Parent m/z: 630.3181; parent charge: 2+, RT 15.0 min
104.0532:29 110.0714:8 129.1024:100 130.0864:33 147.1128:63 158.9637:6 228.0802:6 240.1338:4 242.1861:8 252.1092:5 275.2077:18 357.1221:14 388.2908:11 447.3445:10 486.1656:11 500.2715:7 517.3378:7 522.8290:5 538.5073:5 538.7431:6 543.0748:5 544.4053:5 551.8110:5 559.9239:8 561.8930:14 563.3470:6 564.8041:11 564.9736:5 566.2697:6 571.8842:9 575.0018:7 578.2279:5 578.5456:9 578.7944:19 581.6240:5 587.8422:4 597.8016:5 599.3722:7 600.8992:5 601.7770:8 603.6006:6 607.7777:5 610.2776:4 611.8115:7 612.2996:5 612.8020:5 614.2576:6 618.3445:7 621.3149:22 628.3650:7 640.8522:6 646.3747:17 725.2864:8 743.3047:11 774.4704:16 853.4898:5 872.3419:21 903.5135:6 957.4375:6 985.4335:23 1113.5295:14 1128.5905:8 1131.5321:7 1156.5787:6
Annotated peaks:
147.1128  y1 +K
275.2077  y2 +K
388.2908  y3 +L
517.3378  y4 +E
646.3747  y5 +E
774.4704  y6 +K
903.5135  y7 +E
1128.5905  y9 +NE[Dehydrated]
564.8041  y9^2+
357.1221  b3 +MNE[Dehydrated]
486.1656  b4 +E
614.2576  b5 +K
743.3047  b6 +E
872.3419  b7 +E
985.4335  b8 +L
1113.5295  b9 +K
129.1024  y1-H2O
130.0864  y1-NH3
628.3650  y5-H2O
228.0802  b2-H2O
725.2864  b6-H2O
957.4375  a8
621.3149  p-H2O^2+
242.1861  internal-LK
500.2715  internal-KEEL
104.0532  Imm-M
Best candidate: MNE[Dehydrated]EKEELKK
Probability correct: 65%
Not ruled out: none

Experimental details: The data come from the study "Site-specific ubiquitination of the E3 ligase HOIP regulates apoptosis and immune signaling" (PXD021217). Source organism: Homo sapiens. The sample: strain: HEK293T; material: cells; extract: GST-linear TUBE pulldown, in-gel tryptic digest. Protease: trypsin. The peptide ions were fragmented by HCD; the mass spectrometer was Q Exactive.